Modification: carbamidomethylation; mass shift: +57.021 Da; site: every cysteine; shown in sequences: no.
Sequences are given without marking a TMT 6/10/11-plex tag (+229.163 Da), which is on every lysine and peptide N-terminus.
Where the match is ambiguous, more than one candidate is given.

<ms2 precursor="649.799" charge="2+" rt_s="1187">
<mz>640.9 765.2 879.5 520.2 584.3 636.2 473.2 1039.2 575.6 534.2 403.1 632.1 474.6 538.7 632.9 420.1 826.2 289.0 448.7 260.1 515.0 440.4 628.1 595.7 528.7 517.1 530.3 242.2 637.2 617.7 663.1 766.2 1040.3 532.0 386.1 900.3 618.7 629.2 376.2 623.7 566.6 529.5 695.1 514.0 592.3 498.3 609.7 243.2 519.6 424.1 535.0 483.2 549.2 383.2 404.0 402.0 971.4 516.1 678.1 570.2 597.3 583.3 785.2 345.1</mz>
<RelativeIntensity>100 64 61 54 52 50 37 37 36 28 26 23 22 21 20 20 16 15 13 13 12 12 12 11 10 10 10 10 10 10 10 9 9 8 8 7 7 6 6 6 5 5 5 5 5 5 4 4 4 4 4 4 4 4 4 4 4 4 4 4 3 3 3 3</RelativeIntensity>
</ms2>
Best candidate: DGAYENCQL
Reliability: 99%
Explained intensity: 52%
Cleavages seen: 6 of 8
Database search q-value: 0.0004
From protein: Microfibril-associated glycoprotein 3 (MFAP3, P55082)
Position in protein: 354-362
Measured neutral mass: 1297.583 Da
Fragment assignments: {"640.9": "precursor-H2O 2+", "765.2": "b5", "879.5": "b6", "636.2": "b4", "473.2": "b3", "1039.2": "b7", "534.2": "y4", "403.1": "y3-NH3", "420.1": "y3", "826.2": "y6", "260.1": "y2", "517.1": "y4-NH3", "637.2": "b4 13C", "663.1": "y5", "766.2": "b5 13C", "1040.3": "b7 13C", "535.0": "y4 13C", "404.0": "y3-NH3 13C", "345.1": "b1"}

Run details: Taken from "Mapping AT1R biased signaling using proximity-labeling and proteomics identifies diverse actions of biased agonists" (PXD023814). organism=Homo sapiens. Recorded for this sample: material: cells (streptavidin-enriched proximity-labeled proteins); genotype: doxycycline-inducible AT1R-APEX overexpression; extract: biotin-streptavidin enrichment; method: TMT multiplexed labeling, Orbitrap. Cleavage enzyme: trypsin. The fragments were produced by CID. Fragment masses are of low resolution, good to about 0.5 m/z.